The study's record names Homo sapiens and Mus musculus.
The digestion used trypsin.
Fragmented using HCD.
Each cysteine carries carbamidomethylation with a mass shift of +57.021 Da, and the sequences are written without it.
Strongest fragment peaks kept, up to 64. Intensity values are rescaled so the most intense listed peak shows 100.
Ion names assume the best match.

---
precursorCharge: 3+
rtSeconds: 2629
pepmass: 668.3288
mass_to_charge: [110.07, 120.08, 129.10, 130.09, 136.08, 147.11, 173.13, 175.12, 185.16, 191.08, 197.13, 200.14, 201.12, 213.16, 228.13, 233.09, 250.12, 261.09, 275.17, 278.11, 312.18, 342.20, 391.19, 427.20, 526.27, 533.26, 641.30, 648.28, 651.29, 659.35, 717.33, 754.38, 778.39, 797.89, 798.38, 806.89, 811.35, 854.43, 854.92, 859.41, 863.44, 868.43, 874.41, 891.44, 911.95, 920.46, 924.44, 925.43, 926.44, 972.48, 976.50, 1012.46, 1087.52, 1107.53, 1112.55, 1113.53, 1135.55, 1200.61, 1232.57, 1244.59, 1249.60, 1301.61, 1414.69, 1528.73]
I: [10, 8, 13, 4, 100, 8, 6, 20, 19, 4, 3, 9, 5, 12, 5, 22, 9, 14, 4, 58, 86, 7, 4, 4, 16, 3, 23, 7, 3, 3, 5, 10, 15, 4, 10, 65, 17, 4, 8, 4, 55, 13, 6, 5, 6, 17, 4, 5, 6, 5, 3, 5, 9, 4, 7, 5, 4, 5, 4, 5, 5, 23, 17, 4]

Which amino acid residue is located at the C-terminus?
Arginine (R).

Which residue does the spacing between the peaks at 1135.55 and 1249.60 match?
Peak-to-peak difference 114.05; matches asparagine (N), residue mass 114.04.

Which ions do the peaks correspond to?
136.08 (immonium Y), 312.18 (y2), 806.89 (y14++), 278.11 (b2), 863.44 (y15++), 641.30 (y5), 175.12 (y1), 920.46 (y16++), 526.27 (y4), 778.39 (y13++), 261.09 (b2-NH3), 868.43 (y7), 798.38 (y14-NH3++), 110.07 (immonium H), 754.38 (y6), 250.12 (a2), 200.14 (NL-CO internal), 120.08 (immonium F), 854.92 (y15-NH3++), 1112.55 (y9), 911.95 (y16-NH3++), 874.41 (b8-NH3), 1249.60 (b11), 891.44 (b8), 228.13 (NL internal), 797.89 (y14-H2O++), 427.20 (y3), 854.43 (y15-H2O++), 1232.57 (b11-NH3), 391.19 (b3), 1135.55 (b10)

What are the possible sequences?
  YNLGGTREPFNIDVDHR: 99%

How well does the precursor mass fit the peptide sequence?
Theoretical m/z 668.3292; mass error -0.6 ppm.